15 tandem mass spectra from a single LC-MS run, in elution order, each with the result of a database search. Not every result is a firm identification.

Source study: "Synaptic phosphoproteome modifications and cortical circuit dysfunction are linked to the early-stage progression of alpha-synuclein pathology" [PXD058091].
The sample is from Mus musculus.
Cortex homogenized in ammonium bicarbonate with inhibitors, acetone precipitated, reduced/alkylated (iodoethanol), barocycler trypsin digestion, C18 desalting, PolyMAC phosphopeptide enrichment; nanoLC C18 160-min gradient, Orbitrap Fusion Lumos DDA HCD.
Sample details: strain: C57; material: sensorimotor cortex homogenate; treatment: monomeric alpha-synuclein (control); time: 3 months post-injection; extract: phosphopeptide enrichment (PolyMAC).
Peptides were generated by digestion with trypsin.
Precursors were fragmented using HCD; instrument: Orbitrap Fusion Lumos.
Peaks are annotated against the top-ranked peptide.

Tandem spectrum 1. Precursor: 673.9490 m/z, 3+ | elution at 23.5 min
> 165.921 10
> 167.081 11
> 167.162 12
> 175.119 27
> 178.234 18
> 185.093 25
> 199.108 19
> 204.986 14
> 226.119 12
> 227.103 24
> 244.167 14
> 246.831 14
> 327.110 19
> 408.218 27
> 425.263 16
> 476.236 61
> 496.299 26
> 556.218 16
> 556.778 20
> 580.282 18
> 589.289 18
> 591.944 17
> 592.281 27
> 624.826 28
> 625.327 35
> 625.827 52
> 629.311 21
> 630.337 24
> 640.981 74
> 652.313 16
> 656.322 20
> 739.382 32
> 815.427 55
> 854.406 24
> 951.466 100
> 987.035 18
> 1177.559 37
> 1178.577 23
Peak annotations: {"175.119": "y1 +R", "425.263": "y3 +HI", "496.299": "y4 +A", "739.382": "y6 +NE", "854.406": "y7 +D", "951.466": "y8 +P", "476.236": "y8(2+)", "1177.559": "y10 +PE", "589.289": "y10(2+)", "580.282": "y10-H2O(2+)"}
Peptide: STS(+79.97)PC(+57.02)QTPEPDNEAHIR with an M+1 precursor, possible, 50%; or S(+79.97)TSPC(+57.02)QTPEPDNEAHIR with an M+1 precursor, unlikely, 15%; or ST(+79.97)SPC(+57.02)QTPEPDNEAHIR with an M+1 precursor, unlikely, 10%; or STSPC(+57.02)QT(+79.97)PEPDNEAHIR with an M+1 precursor, unlikely, 10%
Positional isomers that this scan does not fully resolve.

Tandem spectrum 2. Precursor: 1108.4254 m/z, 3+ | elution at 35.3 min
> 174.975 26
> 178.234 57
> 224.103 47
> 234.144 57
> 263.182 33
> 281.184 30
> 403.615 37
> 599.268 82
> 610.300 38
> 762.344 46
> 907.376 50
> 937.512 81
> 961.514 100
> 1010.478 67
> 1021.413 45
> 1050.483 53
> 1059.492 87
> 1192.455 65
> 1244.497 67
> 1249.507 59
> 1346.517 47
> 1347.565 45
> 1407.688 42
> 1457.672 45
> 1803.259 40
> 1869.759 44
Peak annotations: {"234.144": "y2 +SK", "599.268": "y5 +SYD", "762.344": "y6 +Y", "1021.413": "y9 +GSD", "1192.455": "y12 +GGG", "1249.507": "y13 +G", "907.376": "b9", "1244.497": "b12 +SSY"}
Peptide: GYGHGQGSYSSYSNSYNS(+79.97)PGGGGGSDYSYDSK with an M+1 precursor, possible, 45%; or GYGHGQGSYSSYSNS(+79.97)YNSPGGGGGSDYSYDSK with an M+1 precursor, unlikely, 15%; or GYGHGQGSYSSYSNSY(+79.97)NSPGGGGGSDYSYDSK with an M+1 precursor, unlikely, 10%; or GYGHGQGSYSSYS(+79.97)NSYNSPGGGGGSDYSYDSK with an M+1 precursor, unlikely, 5%
Positional isomers that this scan does not fully resolve.

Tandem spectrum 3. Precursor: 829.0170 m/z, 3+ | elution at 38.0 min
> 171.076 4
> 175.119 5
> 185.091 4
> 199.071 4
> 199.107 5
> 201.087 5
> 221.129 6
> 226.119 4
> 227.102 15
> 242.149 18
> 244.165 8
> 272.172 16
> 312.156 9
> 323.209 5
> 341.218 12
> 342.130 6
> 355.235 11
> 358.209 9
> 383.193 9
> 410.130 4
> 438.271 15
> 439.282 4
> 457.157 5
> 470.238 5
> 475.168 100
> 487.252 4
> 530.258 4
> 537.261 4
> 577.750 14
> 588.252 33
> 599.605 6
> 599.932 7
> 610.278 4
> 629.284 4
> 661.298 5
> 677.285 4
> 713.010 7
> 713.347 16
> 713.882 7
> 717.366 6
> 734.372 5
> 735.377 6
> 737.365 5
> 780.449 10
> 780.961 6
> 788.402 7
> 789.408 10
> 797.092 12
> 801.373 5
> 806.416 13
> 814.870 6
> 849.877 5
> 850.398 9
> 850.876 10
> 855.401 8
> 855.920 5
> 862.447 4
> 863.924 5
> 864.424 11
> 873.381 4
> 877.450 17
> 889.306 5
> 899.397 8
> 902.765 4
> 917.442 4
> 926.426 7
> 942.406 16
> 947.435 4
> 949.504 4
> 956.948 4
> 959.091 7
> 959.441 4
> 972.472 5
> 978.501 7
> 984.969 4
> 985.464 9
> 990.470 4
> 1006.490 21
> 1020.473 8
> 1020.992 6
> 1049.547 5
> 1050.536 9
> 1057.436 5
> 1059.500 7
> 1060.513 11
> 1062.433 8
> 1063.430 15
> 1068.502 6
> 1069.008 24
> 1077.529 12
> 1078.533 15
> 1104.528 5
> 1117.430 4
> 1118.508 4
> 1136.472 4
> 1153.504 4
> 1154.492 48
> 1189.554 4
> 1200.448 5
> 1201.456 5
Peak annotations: {"175.119": "y1 +R", "272.172": "y2 +P", "530.258": "y4 +EE", "661.298": "y5 +M", "942.406": "y8 +SGH", "1057.436": "y9 +N(+0.98)", "1154.492": "y10 +P", "577.750": "y10(2+)", "889.306": "b7", "1117.430": "b9 +VE", "1136.472": "y10-H2O", "1200.448": "b10-H2O", "1201.456": "b10-H2O isotope"}
Peptide: KY(+79.97)SNSDNVETIPN(+0.98)SGHMEEPR, likely, 80%

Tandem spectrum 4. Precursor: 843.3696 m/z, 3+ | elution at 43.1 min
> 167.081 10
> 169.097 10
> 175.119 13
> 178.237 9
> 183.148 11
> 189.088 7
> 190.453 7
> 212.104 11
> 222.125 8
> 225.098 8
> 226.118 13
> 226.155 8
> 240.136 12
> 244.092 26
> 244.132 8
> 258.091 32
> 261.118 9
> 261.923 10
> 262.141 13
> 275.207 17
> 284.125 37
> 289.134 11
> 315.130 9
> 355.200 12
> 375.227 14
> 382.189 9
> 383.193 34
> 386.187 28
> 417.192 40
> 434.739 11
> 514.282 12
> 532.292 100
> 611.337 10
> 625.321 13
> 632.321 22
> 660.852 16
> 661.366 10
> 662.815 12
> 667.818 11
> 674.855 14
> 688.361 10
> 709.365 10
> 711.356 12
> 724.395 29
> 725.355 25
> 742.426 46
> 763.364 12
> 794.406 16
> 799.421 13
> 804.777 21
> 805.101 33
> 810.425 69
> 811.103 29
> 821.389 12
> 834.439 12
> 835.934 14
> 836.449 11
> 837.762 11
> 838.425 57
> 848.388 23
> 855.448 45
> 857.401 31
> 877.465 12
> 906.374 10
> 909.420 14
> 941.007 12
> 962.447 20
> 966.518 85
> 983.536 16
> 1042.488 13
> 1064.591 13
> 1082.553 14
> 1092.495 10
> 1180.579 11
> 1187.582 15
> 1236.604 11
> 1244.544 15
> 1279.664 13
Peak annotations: {"262.141": "y2 +DK", "375.227": "y3 +L", "632.321": "y5 +QE", "848.388": "y7 +SE", "962.447": "y8 +N", "244.092": "b3 +GDA", "315.130": "b4 +A", "857.401": "b9", "244.132": "y2-H2O", "1042.488": "y9-NH3"}
Peptide: GDAAGDKLELSEDS(+79.97)PNSEQELDK with an M+1 precursor, possible, 60%; or GDAAGDKLELS(+79.97)EDSPNSEQELDK with an M+1 precursor, unlikely, 15%
Positional isomers that this scan does not fully resolve.

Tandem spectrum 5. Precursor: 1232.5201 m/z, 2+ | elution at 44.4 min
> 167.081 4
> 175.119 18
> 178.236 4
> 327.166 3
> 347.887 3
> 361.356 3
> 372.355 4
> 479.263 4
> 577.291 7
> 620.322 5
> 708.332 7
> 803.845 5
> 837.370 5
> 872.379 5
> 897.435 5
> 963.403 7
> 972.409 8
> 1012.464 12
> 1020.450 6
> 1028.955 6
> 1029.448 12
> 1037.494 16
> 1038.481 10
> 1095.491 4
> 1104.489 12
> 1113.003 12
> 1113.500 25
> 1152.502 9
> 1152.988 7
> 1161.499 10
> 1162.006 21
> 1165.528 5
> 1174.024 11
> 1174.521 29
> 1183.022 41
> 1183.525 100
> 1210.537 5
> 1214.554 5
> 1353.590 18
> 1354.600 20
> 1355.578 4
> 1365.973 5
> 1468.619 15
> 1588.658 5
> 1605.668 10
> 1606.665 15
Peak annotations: {"175.119": "y1 +R", "577.291": "y5", "708.332": "y6 +M", "837.370": "y7 +E", "1037.494": "y9 +SL", "1152.502": "y10 +D", "1353.590": "y13 +GSG", "1468.619": "y14 +D", "1605.668": "y15 +H", "972.409": "y19(2+)", "1028.955": "y20(2+) +L", "1113.003": "y22(2+) +PA", "1020.450": "y9-NH3", "1588.658": "y15-NH3", "963.403": "y19-H2O(2+)", "1104.489": "y22-NH3(2+)", "479.263": "b6-H3PO4", "897.435": "b10-H3PO4", "1012.464": "b11-H3PO4", "1183.022": "precursor-H3PO4(2+)", "1029.448": "y20(2+) isotope", "1113.500": "y22(2+) isotope", "1183.525": "precursor-H3PO4(2+) isotope", "1354.600": "y13 isotope", "1606.665": "y15 isotope"}
Peptide: AS(+79.97)PALGSGHHDGSGDSLEMSSLDR with an M+1 precursor, likely, 75%; or ASPALGS(+79.97)GHHDGSGDSLEMSSLDR with an M+1 precursor, unlikely, 25%
Positional isomers that this scan does not fully resolve.

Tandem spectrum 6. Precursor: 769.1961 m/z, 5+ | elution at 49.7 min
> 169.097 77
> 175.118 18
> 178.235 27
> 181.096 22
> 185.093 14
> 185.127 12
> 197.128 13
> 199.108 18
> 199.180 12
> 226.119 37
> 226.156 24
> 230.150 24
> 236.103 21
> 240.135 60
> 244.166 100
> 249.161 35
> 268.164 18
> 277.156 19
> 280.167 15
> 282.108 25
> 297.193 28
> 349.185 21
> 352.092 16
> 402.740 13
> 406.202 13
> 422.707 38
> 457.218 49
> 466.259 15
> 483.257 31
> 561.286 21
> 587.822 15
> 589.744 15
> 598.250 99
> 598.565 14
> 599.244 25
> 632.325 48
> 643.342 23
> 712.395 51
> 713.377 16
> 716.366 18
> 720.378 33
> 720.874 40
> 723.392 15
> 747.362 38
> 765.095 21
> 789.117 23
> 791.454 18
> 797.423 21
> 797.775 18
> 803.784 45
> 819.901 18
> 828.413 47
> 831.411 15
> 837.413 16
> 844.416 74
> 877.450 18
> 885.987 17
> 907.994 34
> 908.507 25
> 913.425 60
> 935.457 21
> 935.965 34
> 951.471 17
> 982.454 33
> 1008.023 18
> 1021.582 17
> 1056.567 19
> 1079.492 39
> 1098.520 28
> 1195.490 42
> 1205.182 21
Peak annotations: {"244.166": "y2 +PK", "561.286": "y5 +TSE", "632.325": "y6 +A", "747.362": "y7 +D", "844.416": "y8 +P", "422.707": "y8(2+)", "1195.490": "y11 +PSS(+79.97)", "598.250": "y11(2+)", "230.150": "b2 +KT", "712.395": "b7", "908.507": "b9 +PV", "226.156": "y2-H2O", "913.425": "y9-H3PO4", "457.218": "y9-H3PO4(2+)", "589.744": "y11-NH3(2+)", "791.454": "b8-H2O", "240.135": "internal PAA", "268.164": "internal VPA", "297.193": "internal PAK", "352.092": "internal PSS(+79.97)", "483.257": "internal PAKAD"}
Peptide: KTPAKADPVLLNNHSNLKPAPTVPAAPSS(+79.97)PDATSEPK with an M+1 precursor, likely, 65%; or KTPAKADPVLLN(+0.98)NHSNLKPAPTVPAAPS(+79.97)SPDATSEPK, unlikely, 10%; or KTPAKADPVLLNN(+0.98)HSNLKPAPTVPAAPS(+79.97)SPDATSEPK, unlikely, 5%

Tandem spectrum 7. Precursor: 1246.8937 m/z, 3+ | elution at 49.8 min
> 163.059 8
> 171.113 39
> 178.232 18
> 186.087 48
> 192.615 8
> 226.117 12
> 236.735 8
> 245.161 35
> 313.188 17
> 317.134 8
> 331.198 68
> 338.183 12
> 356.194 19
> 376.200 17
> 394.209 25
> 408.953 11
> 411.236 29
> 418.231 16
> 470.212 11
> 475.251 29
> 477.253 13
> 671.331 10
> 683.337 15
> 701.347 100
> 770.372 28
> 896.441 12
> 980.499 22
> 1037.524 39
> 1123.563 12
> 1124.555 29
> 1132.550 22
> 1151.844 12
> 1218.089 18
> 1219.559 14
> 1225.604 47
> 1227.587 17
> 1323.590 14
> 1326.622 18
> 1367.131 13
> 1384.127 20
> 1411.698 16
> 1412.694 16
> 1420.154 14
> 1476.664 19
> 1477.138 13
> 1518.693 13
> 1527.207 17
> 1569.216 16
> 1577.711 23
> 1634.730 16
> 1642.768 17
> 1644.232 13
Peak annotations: {"331.198": "y3 +PSK", "418.231": "y4 +S", "475.251": "y5 +G", "701.347": "y7 +PE", "1323.590": "y13", "171.113": "b2 +GL", "356.194": "b4 +GQ", "313.188": "y3-H2O", "683.337": "y7-H2O", "770.372": "y8-H3PO4", "980.499": "y10-H3PO4", "1037.524": "y11-H3PO4", "1124.555": "y12-H3PO4", "1225.604": "y13-H3PO4", "1411.698": "y15-H3PO4", "1218.089": "y24-H3PO4(2+)", "338.183": "b4-H2O", "470.212": "b5-NH3", "1518.693": "b30-H3PO4(2+)", "186.087": "internal GQ", "1412.694": "y15-H3PO4 isotope"}
Peptide: GLGQMTTNADTDGDSYKDKTESVTSGPLS(+79.97)PEGSPSK with an M+1 precursor, probable, 90%

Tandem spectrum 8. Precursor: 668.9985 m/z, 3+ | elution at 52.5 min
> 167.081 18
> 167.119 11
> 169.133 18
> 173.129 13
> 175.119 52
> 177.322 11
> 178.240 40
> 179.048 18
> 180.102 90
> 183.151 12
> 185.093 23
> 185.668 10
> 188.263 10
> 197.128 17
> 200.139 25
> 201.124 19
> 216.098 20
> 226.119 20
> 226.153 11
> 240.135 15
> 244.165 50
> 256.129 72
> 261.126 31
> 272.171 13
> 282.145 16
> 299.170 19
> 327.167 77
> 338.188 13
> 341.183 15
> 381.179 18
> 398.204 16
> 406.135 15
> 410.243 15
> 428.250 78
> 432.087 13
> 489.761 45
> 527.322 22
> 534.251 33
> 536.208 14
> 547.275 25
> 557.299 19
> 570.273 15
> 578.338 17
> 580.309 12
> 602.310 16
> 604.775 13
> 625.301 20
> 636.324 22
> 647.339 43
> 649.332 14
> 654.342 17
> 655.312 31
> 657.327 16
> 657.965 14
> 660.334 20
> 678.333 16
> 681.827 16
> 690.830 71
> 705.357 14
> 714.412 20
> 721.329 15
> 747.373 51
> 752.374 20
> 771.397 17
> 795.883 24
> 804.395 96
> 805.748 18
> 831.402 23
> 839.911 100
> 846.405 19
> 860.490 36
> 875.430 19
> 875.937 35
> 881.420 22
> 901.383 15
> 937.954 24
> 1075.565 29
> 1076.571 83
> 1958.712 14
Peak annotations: {"175.119": "y1 +R", "578.338": "y5", "489.761": "y8(2+) +ERD", "547.275": "y9(2+) +D", "655.312": "y11(2+) +TD", "690.830": "y12(2+) +A", "747.373": "y13(2+) +I", "804.395": "y14(2+) +N", "839.911": "y15(2+) +A", "875.430": "y16(2+) +A", "256.129": "b2 +(+27.99)-IN", "327.167": "b3 +A", "398.204": "b4 +A", "681.827": "y12-H2O(2+)", "795.883": "y14-NH3(2+)", "831.402": "y15-NH3(2+)", "381.179": "b4-NH3", "299.170": "a3", "875.937": "y16(2+) isotope"}
Peptide: (+27.99)-INAANIATDDERDKFAGR, probable, 85%

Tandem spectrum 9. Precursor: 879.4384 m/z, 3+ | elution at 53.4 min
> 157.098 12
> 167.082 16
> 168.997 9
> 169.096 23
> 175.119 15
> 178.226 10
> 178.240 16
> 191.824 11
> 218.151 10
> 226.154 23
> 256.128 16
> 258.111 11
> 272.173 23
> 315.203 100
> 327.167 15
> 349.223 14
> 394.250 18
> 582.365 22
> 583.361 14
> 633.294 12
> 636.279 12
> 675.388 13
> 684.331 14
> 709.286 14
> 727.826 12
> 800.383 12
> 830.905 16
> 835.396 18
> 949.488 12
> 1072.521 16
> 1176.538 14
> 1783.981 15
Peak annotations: {"218.151": "y2 +AK", "315.203": "y3 +P", "582.365": "y6 +PAV", "226.154": "b2 +KP", "394.250": "b4 +PA", "675.388": "b7 +PPS"}
Peptide: KPPAPPSPVQSQSPSTNWS(+79.97)PAVPAK with an M+1 precursor, possible, 55%; or KPPAPPSPVQSQS(+79.97)PSTNWSPAVPAK with an M+1 precursor, unlikely, 20%; or KPPAPPSPVQSQSPS(+79.97)TNWSPAVPAK with an M+1 precursor, unlikely, 5%
Positional isomers that this scan does not fully resolve.

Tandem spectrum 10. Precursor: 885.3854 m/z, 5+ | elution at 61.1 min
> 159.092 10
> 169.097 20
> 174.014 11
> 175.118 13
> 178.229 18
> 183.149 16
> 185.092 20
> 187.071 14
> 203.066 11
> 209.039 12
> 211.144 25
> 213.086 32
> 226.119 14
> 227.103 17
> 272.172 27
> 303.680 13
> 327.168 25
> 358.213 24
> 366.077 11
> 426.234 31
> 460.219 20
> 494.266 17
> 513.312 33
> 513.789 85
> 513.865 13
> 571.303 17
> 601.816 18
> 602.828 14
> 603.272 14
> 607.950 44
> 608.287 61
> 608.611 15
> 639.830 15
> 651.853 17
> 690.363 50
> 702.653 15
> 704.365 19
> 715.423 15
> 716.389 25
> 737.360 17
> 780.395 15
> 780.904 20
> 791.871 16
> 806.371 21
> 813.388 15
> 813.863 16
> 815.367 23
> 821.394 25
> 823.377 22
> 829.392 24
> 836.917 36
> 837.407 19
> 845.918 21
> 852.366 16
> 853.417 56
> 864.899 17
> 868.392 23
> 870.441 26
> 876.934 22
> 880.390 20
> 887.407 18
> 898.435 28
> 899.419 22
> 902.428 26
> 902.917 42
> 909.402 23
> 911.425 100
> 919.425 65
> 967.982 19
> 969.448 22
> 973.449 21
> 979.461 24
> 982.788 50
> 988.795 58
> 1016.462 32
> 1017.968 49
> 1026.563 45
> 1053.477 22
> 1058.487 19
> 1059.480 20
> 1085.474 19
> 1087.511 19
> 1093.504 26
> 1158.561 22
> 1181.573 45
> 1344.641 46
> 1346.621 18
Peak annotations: no ion series assigned
Peptide: no peptide assigned

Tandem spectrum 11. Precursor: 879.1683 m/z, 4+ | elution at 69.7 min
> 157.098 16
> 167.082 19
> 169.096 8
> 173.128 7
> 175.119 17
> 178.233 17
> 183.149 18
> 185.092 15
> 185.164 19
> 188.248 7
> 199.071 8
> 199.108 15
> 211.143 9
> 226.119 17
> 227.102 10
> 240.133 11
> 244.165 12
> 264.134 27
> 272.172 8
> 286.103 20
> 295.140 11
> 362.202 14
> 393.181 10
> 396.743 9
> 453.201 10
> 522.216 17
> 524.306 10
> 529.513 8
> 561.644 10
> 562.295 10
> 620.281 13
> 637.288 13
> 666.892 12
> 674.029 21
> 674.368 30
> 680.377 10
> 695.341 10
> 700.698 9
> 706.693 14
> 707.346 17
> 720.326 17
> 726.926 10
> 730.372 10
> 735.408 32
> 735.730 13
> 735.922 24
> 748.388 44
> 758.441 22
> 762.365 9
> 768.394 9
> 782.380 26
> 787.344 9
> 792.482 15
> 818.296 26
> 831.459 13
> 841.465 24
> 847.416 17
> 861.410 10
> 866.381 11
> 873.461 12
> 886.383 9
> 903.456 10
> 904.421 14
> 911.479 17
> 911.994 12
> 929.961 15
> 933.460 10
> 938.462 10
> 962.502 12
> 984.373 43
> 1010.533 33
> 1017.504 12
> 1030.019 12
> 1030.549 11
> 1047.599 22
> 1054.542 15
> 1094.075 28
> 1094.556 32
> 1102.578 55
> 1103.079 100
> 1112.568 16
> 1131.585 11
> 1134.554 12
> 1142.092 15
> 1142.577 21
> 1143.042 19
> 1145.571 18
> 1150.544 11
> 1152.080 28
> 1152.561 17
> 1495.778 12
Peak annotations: {"175.119": "y1 +R", "272.172": "y2 +P", "792.482": "y7", "396.743": "y7(2+)", "1047.599": "y10 +PAS", "524.306": "y10(2+)", "666.892": "y13(2+) +TLA", "735.408": "y14(2+) +H", "841.465": "y16(2+) +PN(+0.98)", "199.108": "b2 +TP", "818.296": "b7", "911.479": "y18-H2O(2+)", "911.994": "y18-NH3(2+)", "962.502": "y19-NH3(2+)", "1010.533": "y20-H2O(2+)", "1054.542": "y21-NH3(2+)", "1102.578": "y22-H2O(2+)", "1103.079": "y22-NH3(2+)", "720.326": "b7-H3PO4", "984.373": "b9-H3PO4", "240.133": "internal APA"}
Peptide: TPS(+79.97)PPEEPS(+79.97)PLPSPTASPN(+0.98)HTLAPASPAPVRPR, likely, 80%

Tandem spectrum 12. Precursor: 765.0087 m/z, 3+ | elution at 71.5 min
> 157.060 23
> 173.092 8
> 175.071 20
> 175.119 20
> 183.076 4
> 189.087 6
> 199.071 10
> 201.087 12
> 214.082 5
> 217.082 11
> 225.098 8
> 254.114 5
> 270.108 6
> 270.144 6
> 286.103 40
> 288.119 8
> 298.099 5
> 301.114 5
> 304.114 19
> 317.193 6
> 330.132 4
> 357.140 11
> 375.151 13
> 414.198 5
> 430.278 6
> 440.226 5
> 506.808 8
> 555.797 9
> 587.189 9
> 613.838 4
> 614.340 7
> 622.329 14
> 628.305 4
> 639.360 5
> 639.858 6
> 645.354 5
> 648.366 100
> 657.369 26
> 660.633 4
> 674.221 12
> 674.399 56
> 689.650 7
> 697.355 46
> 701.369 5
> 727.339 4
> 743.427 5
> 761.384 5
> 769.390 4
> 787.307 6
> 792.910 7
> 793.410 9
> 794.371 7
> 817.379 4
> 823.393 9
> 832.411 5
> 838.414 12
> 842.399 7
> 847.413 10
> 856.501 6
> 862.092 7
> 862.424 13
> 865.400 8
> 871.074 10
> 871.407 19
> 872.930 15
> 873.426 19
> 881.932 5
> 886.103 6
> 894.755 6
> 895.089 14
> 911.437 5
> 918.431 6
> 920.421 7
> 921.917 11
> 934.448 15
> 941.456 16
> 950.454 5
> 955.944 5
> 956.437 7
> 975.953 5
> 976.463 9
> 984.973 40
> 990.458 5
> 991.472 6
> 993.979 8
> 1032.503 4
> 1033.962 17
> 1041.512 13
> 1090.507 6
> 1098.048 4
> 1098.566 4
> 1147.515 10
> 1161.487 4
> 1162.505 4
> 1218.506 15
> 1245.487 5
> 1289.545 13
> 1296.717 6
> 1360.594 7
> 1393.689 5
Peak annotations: {"175.119": "y1 +R", "645.354": "y5", "847.413": "y7 +SD", "934.448": "y8 +S", "1245.487": "b10", "614.340": "b5-H3PO4", "701.369": "b6-H3PO4"}
Peptide: RQLS(+79.97)FSEDSDLSSDDILER with an M+1 precursor, unlikely, 30%; or RQLSFS(+79.97)EDSDLSSDDILER with an M+1 precursor, unlikely, 20%; or RQLSFSEDS(+79.97)DLSSDDILER with an M+1 precursor, unlikely, 15%
Positional isomers that this scan does not fully resolve.

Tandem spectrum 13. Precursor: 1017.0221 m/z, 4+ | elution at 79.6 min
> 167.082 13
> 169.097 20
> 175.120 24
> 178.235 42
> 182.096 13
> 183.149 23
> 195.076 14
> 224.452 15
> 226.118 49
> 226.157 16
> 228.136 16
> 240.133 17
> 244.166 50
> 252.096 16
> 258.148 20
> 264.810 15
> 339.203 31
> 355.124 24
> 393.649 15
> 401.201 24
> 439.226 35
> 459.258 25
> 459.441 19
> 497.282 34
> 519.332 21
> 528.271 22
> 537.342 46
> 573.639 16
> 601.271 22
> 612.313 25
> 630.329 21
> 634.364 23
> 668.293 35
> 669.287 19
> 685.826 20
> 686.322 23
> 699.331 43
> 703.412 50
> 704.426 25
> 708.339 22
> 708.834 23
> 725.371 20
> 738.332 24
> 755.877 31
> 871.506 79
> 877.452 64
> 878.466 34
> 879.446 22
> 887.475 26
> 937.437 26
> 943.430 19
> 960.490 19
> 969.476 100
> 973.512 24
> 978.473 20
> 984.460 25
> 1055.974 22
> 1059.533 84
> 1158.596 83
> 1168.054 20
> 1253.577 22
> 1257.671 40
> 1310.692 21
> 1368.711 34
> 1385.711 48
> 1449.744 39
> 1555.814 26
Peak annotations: {"244.166": "y2 +PK", "537.342": "y5 +PPV", "401.201": "y7(2+) +PS(+79.97)", "969.476": "y9 +PA", "686.322": "b6", "601.271": "b10(2+)", "708.339": "b12(2+) +LT", "226.157": "y2-H2O", "703.412": "y7-H3PO4", "871.506": "y9-H3PO4", "984.460": "y20-NH3(2+)", "355.124": "b3-NH3", "669.287": "b6-NH3", "699.331": "b12-H2O(2+)", "755.877": "b13-H2O(2+)", "240.133": "internal APA", "258.148": "internal VGT"}
Peptide: QDQSVQKEEELTLVVVPRPEGVGTESSTAPAPS(+79.97)PPVPK with an M+2 precursor, possible, 60%

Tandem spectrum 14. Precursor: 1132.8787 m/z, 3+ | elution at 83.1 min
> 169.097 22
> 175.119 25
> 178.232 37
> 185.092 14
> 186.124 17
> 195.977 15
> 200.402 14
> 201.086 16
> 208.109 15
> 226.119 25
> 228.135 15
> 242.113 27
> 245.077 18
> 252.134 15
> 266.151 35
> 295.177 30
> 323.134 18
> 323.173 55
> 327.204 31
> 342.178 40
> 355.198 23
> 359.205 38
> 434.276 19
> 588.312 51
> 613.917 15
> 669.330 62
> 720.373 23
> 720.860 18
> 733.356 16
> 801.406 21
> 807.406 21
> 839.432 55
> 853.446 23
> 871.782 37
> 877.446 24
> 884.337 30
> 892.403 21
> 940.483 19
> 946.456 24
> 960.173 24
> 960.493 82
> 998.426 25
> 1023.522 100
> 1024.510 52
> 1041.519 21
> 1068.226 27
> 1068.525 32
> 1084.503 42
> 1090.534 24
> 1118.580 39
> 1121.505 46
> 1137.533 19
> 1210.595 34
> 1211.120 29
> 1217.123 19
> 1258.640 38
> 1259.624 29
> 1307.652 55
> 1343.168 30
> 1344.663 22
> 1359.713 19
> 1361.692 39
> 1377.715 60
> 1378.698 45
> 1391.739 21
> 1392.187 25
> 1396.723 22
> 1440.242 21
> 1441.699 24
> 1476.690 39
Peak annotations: {"175.119": "y1 +R", "359.205": "y3 +PS", "1121.505": "y11", "228.135": "b2 +LN", "342.178": "b3 +N", "669.330": "y7-H3PO4", "839.432": "y9-H3PO4", "1023.522": "y11-H3PO4", "1377.715": "y15-H3PO4", "1090.534": "y23-H3PO4(2+)", "1361.692": "b14-H3PO4", "960.493": "b20-H3PO4(2+)", "242.113": "internal PSG", "252.134": "internal PPG", "355.198": "internal GLPS"}
Peptide: LNNLSPASHLASSS(+79.97)PPPGLPSGLPSGLPSGS(+79.97)PSR with an M+1 precursor, unlikely, 15%; or LNNLS(+79.97)PASHLASSSPPPGLPSGLPSGLPSGS(+79.97)PSR with an M+1 precursor, unlikely, 15%; or LNNLSPASHLASSS(+79.97)PPPGLPSGLPSGLPS(+79.97)GSPSR with an M+1 precursor, unlikely, 10%; or LNNLS(+79.97)PASHLASSSPPPGLPSGLPSGLPS(+79.97)GSPSR with an M+1 precursor, unlikely, 10%
Positional isomers that this scan does not fully resolve.

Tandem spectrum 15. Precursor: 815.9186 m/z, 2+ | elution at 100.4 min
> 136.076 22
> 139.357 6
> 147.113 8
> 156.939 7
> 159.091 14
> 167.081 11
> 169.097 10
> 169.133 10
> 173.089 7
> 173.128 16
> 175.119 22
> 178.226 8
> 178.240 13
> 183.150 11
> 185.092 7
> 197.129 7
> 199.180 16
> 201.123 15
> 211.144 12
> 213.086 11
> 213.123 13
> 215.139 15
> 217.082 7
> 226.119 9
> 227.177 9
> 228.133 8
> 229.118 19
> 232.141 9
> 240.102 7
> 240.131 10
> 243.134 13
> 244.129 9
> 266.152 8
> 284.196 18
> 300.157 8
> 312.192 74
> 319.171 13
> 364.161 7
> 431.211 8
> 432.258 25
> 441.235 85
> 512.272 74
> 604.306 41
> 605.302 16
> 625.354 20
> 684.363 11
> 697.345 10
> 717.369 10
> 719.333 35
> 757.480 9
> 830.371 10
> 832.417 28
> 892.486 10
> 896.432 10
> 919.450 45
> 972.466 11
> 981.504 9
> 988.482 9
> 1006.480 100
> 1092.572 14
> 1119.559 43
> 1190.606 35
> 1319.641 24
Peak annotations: {"175.119": "y1 +R", "232.141": "y2 +G", "319.171": "y3 +S", "432.258": "y4 +L", "604.306": "y6 +GD", "719.333": "y7 +D", "832.417": "y8 +L", "919.450": "y9 +S", "1006.480": "y10 +S", "1119.559": "y11 +L", "1190.606": "y12 +A", "1319.641": "y13 +E", "213.123": "b2 +(+27.99)-LA", "312.192": "b3 +V", "441.235": "b4 +E", "512.272": "b5 +A", "625.354": "b6 +L", "284.196": "a3", "173.128": "internal LS-CO", "201.123": "internal LS", "229.118": "internal VE", "300.157": "internal AVE"}
Peptide: (+27.99)-LAVEALSSLDGDLSGR, probable, 90%